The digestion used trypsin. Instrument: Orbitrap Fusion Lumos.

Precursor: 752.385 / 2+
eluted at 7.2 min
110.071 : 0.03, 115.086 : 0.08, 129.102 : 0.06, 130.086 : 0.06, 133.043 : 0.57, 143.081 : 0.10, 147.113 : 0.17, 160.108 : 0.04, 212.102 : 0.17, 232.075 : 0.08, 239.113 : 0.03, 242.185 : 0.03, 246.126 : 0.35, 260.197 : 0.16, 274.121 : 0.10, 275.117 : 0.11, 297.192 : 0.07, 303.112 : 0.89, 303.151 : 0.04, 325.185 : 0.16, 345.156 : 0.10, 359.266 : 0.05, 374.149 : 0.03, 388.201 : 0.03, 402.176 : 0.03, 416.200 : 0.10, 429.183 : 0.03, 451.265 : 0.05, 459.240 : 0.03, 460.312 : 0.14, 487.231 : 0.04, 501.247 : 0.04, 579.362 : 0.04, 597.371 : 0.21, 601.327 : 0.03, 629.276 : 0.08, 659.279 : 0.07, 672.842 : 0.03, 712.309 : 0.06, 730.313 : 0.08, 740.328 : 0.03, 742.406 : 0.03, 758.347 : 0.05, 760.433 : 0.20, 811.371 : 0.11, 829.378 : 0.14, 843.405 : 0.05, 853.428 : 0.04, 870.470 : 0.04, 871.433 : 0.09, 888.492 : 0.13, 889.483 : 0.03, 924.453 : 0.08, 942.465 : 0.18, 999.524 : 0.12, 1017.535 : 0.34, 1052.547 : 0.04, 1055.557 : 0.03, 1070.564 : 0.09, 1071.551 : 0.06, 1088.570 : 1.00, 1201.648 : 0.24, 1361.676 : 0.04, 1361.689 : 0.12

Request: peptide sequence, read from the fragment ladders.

The precursor ion at m/z 752.385 carries charge 2+, so its neutral mass is 1502.755 Da.

Stepping through the y ions from the C-terminus, beginning from water plus a proton (19.018):
y1 147.113: +128.095 = K
y2 260.197: +113.084 = L/I
y3 359.266: +99.069 = V
y4 460.312: +101.046 = T
y5 597.371: +137.059 = H
y6 760.433: +163.062 = Y
y7 888.492: +128.059 = Q
y8 1017.535: +129.043 = E
y9 1088.570: +71.035 = A
y10 1201.648: +113.078 = L/I
y11 1361.689: +160.041 = C(+57.02)
Remaining mass between the last y ion and MH+: 142.07 = perhaps A + A

We read the b series from the N-terminus, starting from a proton (1.007):
b2 143.081: +142.074 = perhaps A + A
b3 303.112: +160.031 = C(+57.02)
b4 416.200: +113.088 = L/I
b5 487.231: +71.031 = A

These steps get as far as [142.074 Da]C(+57.02)LAEQYHTVLK, leaving the gaps open. Each L may be isoleucine.

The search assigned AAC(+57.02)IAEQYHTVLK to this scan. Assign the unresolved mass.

142.074: AA, 142.074 by calculation
The whole peptide comes to 1502.755 Da, against 1502.755 measured.

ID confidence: 0.99
Annotated peaks:
* 110.071 = immonium H
* 115.086 = a(2)
* 129.102 = y(1)-18
* 130.086 = y(1)-17
* 133.043 = immonium C(cam)
* 143.081 = b(2)
* 147.113 = y(1)
* 232.075 = internal-AC(+57.02)
* 239.113 = internal-HT
* 242.185 = y(2)-18
* 246.126 = internal-C(+57.02)I-28
* 260.197 = y(2)
* 274.121 = internal-C(+57.02)I
* 275.117 = a(3)
* 303.112 = b(3)
* 345.156 = internal-AC(+57.02)I
* 359.266 = y(3)
* 388.201 = a(4)
* 402.176 = internal-YHT
* 416.200 = b(4)
* 451.265 = internal-HTVL
* 459.240 = a(5)
* 460.312 = y(4)
* 487.231 = b(5)
* 501.247 = internal-YHTV
* 579.362 = y(5)-18
* 597.371 = y(5)
* 601.327 = y(10)(2+)
* 760.433 = y(6)
* 888.492 = y(7)
* 999.524 = y(8)-18
* 1017.535 = y(8)
* 1070.564 = y(9)-18
* 1071.551 = y(9)-17
* 1088.570 = y(9)
* 1201.648 = y(10)
* 1361.689 = y(11)